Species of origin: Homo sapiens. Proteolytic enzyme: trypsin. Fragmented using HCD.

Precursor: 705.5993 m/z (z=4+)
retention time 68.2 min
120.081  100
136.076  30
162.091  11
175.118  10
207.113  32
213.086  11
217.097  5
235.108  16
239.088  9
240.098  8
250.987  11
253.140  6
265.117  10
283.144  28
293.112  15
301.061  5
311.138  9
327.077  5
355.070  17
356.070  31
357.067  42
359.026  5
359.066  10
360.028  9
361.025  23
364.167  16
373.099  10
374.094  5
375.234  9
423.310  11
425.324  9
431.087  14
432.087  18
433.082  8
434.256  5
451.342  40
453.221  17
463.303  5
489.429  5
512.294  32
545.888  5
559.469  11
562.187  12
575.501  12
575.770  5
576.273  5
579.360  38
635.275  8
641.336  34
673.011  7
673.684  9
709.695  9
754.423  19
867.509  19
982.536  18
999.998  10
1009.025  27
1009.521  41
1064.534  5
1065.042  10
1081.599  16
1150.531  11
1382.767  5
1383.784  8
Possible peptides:
1. FSFYEQPDVEGHTSIVDLIEHSIR at M+1 (confidence 0.90)
Share of listed intensity explained: 53%
Source protein: Suppressor of cytokine signaling 6 (SOCS6, O14544)
Location: 440-463
Taxon: Homo sapiens
Peaks accounted for:
F immonium: 120.08
Y immonium: 136.08
y1: 175.12
a2: 207.11
int(PD): 213.09
b2-H2O: 217.10
b2: 235.11
int(YE-CO): 265.12
int(FY-CO): 283.14
int(YE): 293.11
int(FY): 311.14
b3-H2O: 364.17
y3: 375.23
y7++: 434.26
y4: 512.29
int(PDVEGH): 635.28
y5: 641.34
y18+++: 673.01
y6: 754.42
y7: 867.51
y8: 982.54
y18++: 1009.03
y18++ isotope: 1009.52
y19-NH3++: 1064.53
y19-NH3++ isotope: 1065.04
y9: 1081.60
y12: 1382.77